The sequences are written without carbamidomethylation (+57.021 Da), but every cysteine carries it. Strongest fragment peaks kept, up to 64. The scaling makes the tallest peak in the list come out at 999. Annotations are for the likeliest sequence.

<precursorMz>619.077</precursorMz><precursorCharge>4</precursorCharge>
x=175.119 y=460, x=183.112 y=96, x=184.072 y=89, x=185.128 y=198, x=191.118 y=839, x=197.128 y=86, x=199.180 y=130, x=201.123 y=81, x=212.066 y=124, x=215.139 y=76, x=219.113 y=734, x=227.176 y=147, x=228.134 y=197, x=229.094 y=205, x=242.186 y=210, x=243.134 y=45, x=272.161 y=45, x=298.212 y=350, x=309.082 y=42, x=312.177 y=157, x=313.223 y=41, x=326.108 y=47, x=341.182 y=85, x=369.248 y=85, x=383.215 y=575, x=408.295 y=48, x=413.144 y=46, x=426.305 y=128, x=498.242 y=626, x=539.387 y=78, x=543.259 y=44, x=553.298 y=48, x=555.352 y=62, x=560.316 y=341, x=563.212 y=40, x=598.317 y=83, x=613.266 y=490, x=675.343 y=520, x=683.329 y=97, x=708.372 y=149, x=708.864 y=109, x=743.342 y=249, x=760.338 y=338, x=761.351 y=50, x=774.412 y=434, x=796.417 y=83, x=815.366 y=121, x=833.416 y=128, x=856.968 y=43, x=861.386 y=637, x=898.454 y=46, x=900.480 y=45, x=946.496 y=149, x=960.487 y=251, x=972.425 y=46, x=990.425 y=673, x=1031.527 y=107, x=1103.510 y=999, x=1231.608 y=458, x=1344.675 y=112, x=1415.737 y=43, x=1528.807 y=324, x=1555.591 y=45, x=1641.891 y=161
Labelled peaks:
* 1103.51 = y9
* 191.12 = a2
* 219.11 = b2
* 990.43 = y8
* 861.39 = y7
* 498.24 = y4
* 383.22 = y3
* 613.27 = y5
* 175.12 = y1
* 1231.61 = y10
* 298.21 = internal ALL
* 760.34 = y6
* 1528.81 = y13
* 743.34 = b7-H2O
* 242.19 = internal LK
* 229.09 = internal NN
* 185.13 = internal AL
* 228.13 = internal LN
* 1641.89 = y14
* 312.18 = y2
* 708.37 = y12^2
* 227.18 = internal LL
* 199.18 = internal LL-CO
* 426.31 = internal LALK
* 815.37 = b8-NH3
* 1344.68 = y11
* 369.25 = internal ALLA
* 215.14 = internal LE-CO
* 761.35 = b7
* 972.43 = y8-H2O
* 243.13 = internal LE
* 900.48 = y16^2
* 272.16 = internal SAL
* 543.26 = b5-NH3
* 1415.74 = y12
* 856.97 = y15^2
* 313.22 = internal ALK
Peptide call: FALNNNSALLALKLETFDDAHR
ID confidence: secure
Elemental formula: C110H173N31O34
Monoisotopic mass: 2472.2761 Da
Explained intensity: 75%
Cleavages seen: 17 of 21
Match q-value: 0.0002
Measured neutral mass: 2472.279 Da

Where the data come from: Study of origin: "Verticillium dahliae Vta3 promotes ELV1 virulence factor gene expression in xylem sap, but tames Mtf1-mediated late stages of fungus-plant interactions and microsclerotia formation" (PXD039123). The sample under study is from Verticillium dahliae JR2. Conditions of this sample: strain: JR2; material: mycelium; medium: potato dextrose medium; time: 5 days growth; extract: GFP-Trap pull-down eluate. The peptides come from proteins digested with trypsin. Data were collected on Q Exactive HF. Note that fragments of known charge are reported as if singly charged.